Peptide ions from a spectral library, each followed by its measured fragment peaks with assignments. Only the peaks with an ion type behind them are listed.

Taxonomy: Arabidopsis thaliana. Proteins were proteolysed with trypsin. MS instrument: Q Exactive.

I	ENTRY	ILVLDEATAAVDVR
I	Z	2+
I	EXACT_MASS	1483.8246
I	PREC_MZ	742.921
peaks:
[274.187,999] [y2]
[227.175,964] [b2]
[199.181,700] [a2]
[1046.512,397] [y10]
[1159.595,333] [y11]
[175.119,296] [y1]
[931.483,249] [y9]
[731.407,213] [y7]
[802.442,212] [y8]
[1258.664,174] [y12]
[326.244,171] [b3]
[185.165,154] [LV-28 internal]
[213.160,101] [LV internal]
[630.358,99] [y6]
[559.320,79] [y5]
[328.188,62] [VLD internal]
[229.120,56] [LD internal]
[201.123,31] [LD-28 internal]
[389.217,30] [y3]
[245.075,29] [DE internal]
[358.161,26] [LDE internal]
[158.093,25] [y1-17]
[913.478,14] [y9-18]
[257.162,11] [y2-17]
Assignment confidence: 0.99